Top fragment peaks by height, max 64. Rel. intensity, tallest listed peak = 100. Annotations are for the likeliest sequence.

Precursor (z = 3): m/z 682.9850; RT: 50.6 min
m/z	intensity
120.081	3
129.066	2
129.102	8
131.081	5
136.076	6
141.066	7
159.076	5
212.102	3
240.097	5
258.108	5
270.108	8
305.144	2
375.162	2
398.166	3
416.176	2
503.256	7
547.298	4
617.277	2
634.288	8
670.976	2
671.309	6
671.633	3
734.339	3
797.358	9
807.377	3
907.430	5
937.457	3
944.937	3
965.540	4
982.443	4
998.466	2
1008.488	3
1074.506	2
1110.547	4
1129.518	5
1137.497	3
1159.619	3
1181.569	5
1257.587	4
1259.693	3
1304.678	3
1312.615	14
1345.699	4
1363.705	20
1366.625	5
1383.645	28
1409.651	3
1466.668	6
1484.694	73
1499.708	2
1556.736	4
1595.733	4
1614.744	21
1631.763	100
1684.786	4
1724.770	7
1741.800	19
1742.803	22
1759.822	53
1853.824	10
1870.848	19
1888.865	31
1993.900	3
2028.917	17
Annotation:
375.16	y4
503.26	y5 +K
797.36	y7 +YM
1181.57	y10 +RDL
1312.62	y11 +M
1383.65	y12 +A
1484.69	y13 +T
1631.76	y14 +F
1759.82	y15 +Q
1888.87	y16 +E
944.94	y16^2+
159.08	b2 +GT
416.18	b4 +EQ
1137.50	b10
1366.63	y12-17
734.34	y13-17^2+
1614.74	y14-17
807.38	y14-18^2+
1741.80	y15-18
1742.80	y15-17
1870.85	y16-18
141.07	b2-18
270.11	b3-18
398.17	b4-18
131.08	a2
240.10	int(EQ-18)
258.11	int(EQ)
120.08	immonium F
136.08	immonium Y
Assignment: GTEQFTAMRDLYMKNGQG
Conf.: almost certain, 99%
Modified residues: none
Monoisotopic mass: 2045.9299 Da
Precursor error: +1.6 ppm
Intensity explained: 74%
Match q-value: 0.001

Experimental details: Derived from Homo sapiens. Digestion: none; peptides measured without protease treatment. The peptides were measured on Orbitrap Fusion Lumos.